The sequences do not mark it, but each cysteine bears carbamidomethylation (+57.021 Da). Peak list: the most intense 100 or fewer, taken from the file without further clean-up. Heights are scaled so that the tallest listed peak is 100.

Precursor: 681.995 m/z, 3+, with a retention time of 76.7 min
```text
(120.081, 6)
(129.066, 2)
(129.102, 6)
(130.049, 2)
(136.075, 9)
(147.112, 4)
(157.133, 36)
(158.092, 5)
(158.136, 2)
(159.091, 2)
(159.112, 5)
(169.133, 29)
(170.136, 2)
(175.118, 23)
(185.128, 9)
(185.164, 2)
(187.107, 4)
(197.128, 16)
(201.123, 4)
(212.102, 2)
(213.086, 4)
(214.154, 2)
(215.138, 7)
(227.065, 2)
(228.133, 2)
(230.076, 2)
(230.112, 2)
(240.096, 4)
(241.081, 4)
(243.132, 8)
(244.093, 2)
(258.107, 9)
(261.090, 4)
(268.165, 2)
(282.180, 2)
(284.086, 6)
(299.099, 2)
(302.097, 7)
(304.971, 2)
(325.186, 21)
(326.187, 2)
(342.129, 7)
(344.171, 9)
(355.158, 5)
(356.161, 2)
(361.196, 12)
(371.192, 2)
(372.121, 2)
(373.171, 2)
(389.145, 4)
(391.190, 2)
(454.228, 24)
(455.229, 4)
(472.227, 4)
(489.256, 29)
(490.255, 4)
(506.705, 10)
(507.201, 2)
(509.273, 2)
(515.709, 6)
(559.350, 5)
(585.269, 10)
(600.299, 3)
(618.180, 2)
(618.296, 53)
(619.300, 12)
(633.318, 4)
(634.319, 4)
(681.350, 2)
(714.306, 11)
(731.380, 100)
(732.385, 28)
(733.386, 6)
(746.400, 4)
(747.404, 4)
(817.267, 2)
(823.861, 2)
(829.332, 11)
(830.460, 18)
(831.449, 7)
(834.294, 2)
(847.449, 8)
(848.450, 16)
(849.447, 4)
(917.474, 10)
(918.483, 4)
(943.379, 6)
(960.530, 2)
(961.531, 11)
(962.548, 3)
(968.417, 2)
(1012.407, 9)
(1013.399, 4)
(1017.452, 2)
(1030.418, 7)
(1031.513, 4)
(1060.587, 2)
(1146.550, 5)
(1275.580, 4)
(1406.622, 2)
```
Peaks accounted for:
ion	m/z
y(1)	175.118
y(2)	361.196
y(3)	489.256
y(4)	618.296
y(5)	731.380
y(6)	830.460
y(7)	917.474
y(8)	1031.513
y(9)	1146.550
y(10)	1275.580
y(11)	1406.622
b(2)	185.128
b(3)	282.180
y(1)-NH3	158.092
y(2)-NH3	344.171
y(3)-NH3	472.227
y(13)-NH3(2+)	823.861
a(2)	157.133
internal SV-CO	159.112
internal PV-CO	169.133
internal SV	187.107
internal PV	197.128
internal LE-CO	215.138
internal VQ	228.133
internal DN	230.076
internal QE-CO	230.112
internal QE-H2O	240.096
internal LE	243.132
internal QE	258.107
internal EM	261.090
internal PVQ	325.186
internal LEQ	371.192
internal QEM	389.145
internal PVQE	454.228
internal PVQEM	585.269
internal PVQEME	714.306
imm(W)	159.091
a(2) M+1	158.136
internal PV-CO M+1	170.136
internal PVQ M+1	326.187
internal PVQE M+1	455.229
y(3) M+1	490.255
y(4) M+1	619.300
y(5) M+1	732.385
y(5) M+2	733.386
y(7) M+1	918.483
Best candidate: AIPVQEMEDNSVLEQWR
ID confidence: 0.99
Close rivals: n/a
PTMs: none
Calculated mass: 2042.9731 Da
Bond coverage: 13 of 16
Organism: Mus musculus
Measured neutral mass: 2042.963 Da
Stretches of unproven order: A1-I2, V4-E6
Apparently also in the isolation window: EGDVLTLLESER, 2+, precursor 680.85. Ions: b(3) 302.097, y(3) 391.190, y(5) 633.318, y(6) 746.400, y(7) 847.449, y(8) 960.530

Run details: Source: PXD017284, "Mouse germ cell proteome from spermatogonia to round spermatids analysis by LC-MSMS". Organism: Mus musculus. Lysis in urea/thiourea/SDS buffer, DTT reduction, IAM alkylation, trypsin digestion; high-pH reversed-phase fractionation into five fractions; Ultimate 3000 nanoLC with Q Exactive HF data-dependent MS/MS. Recorded for this sample: material: male germ cells; fraction: fraction 1. The digesting enzyme was trypsin. Run on Q Exactive HF, fragmented with HCD.